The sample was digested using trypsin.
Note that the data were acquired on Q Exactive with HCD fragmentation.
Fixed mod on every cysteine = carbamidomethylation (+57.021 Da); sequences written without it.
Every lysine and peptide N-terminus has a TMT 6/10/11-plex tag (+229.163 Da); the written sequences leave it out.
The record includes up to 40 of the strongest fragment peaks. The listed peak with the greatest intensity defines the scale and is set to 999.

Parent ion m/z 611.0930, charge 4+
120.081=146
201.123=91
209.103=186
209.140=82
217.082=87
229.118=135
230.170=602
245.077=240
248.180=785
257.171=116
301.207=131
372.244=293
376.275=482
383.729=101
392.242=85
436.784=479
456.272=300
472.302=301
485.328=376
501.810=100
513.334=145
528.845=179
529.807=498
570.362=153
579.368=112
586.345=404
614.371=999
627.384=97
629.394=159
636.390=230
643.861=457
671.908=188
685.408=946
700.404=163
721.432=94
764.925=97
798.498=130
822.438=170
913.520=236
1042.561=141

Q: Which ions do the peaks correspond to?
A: 376.275 = y1, 392.242 = y5++, 456.272 = y7++, 529.807 = y8++, 586.345 = y9++, 643.861 = y10++, 700.404 = y11++, 764.925 = y12++, 822.438 = y13++, 301.207 = b1, 372.244 = b2, 485.328 = b3, 614.371 = b4, 685.408 = b5, 798.498 = b6, 913.520 = b7, 1042.561 = b8, 629.394 = y4-NH3, 383.729 = y5-NH3++, 201.123 = internal-ID-CO, 209.103 = internal-AH, 217.082 = internal-DE-CO, 229.118 = internal-ID, 245.077 = internal-DE, 120.081 = immonium F, 230.170 = cleaved tag

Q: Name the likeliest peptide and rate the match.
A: AALEAIDELDLFGAHGGRK (0.99)

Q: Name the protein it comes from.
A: Phosphorylase b kinase regulatory subunit alpha, liver isoform (PHKA2, P46019), residues 207 to 225.

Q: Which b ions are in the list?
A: b1, b2, b3, b4, b5, b6, b7 and b8.

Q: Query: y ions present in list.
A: y1, y5, y7, y8, y9, y10, y11, y12 and y13.